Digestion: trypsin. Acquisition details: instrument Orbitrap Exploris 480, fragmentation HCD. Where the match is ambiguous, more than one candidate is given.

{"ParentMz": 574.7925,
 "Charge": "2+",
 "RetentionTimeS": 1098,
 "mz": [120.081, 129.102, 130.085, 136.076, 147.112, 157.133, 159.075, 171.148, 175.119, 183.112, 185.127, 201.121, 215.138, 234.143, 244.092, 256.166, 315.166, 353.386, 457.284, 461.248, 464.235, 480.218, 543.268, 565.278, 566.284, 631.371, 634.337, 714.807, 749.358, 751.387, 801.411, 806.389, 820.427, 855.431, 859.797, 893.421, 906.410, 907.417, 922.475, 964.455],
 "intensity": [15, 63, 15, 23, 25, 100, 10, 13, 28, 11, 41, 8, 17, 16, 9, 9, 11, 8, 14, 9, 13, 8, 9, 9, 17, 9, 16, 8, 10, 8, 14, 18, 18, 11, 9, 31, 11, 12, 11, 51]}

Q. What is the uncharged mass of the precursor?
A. With 1.00728 as the proton mass, (m/z − 1.00728) × 2 = 1147.570 Da.

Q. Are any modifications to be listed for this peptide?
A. No reportable modification.

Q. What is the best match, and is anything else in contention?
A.
1. AIASGDGLTESK (99%)

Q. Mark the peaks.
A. {"129.102": "y1-H2O", "130.085": "y1-NH3", "147.112": "y1", "157.133": "a2", "159.075": "int(AS)", "185.127": "b2", "215.138": "int(LT)", "234.143": "y2", "256.166": "b3", "464.235": "y4", "566.284": "parent-NH3^2", "634.337": "y6", "749.358": "y7", "806.389": "y8", "893.421": "y9", "964.455": "y10"}

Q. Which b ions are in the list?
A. b2 and b3.

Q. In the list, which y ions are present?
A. y1, y2, y4, y6, y7, y8, y9 and y10.